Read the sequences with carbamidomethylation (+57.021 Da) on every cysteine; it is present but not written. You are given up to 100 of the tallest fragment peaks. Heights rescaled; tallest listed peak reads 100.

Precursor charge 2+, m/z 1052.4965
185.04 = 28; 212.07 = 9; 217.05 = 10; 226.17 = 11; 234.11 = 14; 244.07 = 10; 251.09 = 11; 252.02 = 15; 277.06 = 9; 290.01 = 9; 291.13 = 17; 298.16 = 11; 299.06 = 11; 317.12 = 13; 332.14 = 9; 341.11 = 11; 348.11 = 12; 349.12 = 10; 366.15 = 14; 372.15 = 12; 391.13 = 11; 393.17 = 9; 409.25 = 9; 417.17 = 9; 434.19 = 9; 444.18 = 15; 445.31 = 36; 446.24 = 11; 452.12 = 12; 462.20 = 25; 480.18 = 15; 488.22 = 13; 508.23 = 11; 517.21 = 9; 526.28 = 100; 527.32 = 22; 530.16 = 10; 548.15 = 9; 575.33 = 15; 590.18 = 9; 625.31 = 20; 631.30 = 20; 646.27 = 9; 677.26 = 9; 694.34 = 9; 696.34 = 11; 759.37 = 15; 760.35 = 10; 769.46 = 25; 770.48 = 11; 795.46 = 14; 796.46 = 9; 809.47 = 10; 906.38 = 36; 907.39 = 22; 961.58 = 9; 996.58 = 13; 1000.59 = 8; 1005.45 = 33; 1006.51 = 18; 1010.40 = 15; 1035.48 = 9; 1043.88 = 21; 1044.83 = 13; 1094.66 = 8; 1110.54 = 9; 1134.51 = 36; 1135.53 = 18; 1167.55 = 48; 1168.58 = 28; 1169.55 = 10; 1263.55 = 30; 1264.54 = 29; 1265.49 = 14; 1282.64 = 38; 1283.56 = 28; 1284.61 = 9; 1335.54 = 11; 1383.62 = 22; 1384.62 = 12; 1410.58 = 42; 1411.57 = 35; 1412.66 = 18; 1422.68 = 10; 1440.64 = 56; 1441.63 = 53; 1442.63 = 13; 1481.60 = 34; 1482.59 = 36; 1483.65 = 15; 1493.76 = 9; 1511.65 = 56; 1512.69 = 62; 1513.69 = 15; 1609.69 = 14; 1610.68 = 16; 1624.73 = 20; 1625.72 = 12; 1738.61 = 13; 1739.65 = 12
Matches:
* DK(+8.01)NEQAFEEVFQNANFR(+10.01) [99%]
Mods: a heavy SILAC label on K2 and a heavy SILAC label on R17
Formula: C79[13C]12H132N20[15N]6O31
Calculated mass: 2102.9776 Da
Mass error: +0.4 ppm
Bonds covered: 14 of 16
Measured neutral mass: 2102.978 Da
Identified fragments:
y1: 185.04
y2: 332.14
y4: 517.21
y5: 631.30
y6: 759.37
y7: 906.38
y8: 1005.45
y9: 1134.51
y10: 1263.55
y11: 1410.58
y12: 1481.60
y13: 1609.69
y14: 1738.61
b2: 252.02
b3: 366.15
b6: 694.34
b2-H2O: 234.11
b3-H2O: 348.11
b6-NH3: 677.26
y7 isotope: 907.39
y8 isotope: 1006.51
y9 isotope: 1135.53
y10 isotope: 1264.54
y11 isotope: 1411.57
y12 isotope: 1482.59
y13 isotope: 1610.68
y14 isotope: 1739.65

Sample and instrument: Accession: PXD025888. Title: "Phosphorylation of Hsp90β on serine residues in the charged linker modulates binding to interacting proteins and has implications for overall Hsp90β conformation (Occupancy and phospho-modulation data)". Taxonomy: Homo sapiens. Recorded on Orbitrap Fusion. Fragments were measured at unit resolution, so match them within 0.5 m/z.